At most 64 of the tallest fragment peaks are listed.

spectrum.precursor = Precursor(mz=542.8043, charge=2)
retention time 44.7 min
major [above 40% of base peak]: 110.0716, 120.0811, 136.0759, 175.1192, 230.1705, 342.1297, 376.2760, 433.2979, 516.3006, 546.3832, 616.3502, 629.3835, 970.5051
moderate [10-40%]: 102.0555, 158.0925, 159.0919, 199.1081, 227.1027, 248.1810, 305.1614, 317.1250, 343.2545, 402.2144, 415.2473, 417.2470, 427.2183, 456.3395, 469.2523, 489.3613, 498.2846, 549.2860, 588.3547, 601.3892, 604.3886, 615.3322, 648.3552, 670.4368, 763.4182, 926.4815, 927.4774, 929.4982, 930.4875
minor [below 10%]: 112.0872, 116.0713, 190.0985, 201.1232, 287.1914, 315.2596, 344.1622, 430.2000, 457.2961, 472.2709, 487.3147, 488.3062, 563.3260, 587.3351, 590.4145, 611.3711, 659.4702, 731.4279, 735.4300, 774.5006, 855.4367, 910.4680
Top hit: [TMT6plex]-GLSEFFR, probability 98%
Mods: a TMT 6/10/11-plex tag on the N-terminus; Calculated monoisotopic mass: 1083.5916 Da; Mass error: +2.3 ppm; Intensity explained: 26%; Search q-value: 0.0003; From protein: Retrotransposon Gag like 5 (Rtl5, A0A8I6A865); Protein positions: 395-401; Protein's organism: Rattus norvegicus; Measured neutral mass: 1083.594 Da; Residues the ladder does not order: L2-E4
Interpreted peaks: [(102.0555, "immonium E"), (112.0872, "immonium R-NH3"), (120.0811, "immonium F"), (158.0925, "y(1)-NH3"), (175.1192, "y(1)"), (230.1705, "tag ion"), (287.1914, "b(1)"), (305.1614, "y(2)-NH3"), (469.2523, "y(3)"), (588.3547, "a(4)"), (616.3502, "b(4)"), (763.4182, "b(5)")]
Likely also present: [TMT6plex]-GQTIPEDILGK[TMT6plex]/3 at m/z 543.66, with y(1) 376.2760, b(2) 415.2473, y(2) 433.2979, b(3) 516.3006, y(3) 546.3832, b(4) 629.3835, b(7) 970.5051

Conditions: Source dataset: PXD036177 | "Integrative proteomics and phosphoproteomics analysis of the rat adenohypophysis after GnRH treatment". Sample origin: Rattus norvegicus. Sample conditions: material: adenohypophysis; multiplexed conditions: negative control and GnRH (gonadorelin) treated. The proteins had been digested by trypsin. Fragmentation by HCD; spectra measured on Q Exactive HF.